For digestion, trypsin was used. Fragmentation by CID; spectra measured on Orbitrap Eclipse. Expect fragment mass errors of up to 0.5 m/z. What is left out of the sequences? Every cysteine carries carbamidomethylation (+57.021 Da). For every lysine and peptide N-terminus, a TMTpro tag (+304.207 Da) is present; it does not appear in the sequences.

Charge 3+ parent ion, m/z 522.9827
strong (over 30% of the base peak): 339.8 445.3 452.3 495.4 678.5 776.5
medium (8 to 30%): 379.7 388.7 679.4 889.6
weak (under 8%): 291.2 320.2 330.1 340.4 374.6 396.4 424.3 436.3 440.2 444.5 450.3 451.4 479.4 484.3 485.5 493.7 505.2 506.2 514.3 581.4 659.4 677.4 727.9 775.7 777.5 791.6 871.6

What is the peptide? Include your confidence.
- MPGSVIPPPLVR [99%]

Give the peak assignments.
y5^2+ = 291.2, y6^2+ = 339.8, b5-H2O^2+ = 379.7, b5^2+ = 388.7, y7^2+ = 396.4, b1 = 436.3, b6^2+ = 445.3, y4 = 484.3, y5 = 581.4, b4-H2O = 659.4, b4 = 677.4, y6 = 678.5, y6 13C = 679.4, b5 = 776.5, b5 13C = 777.5, y7 = 791.6, b6 = 889.6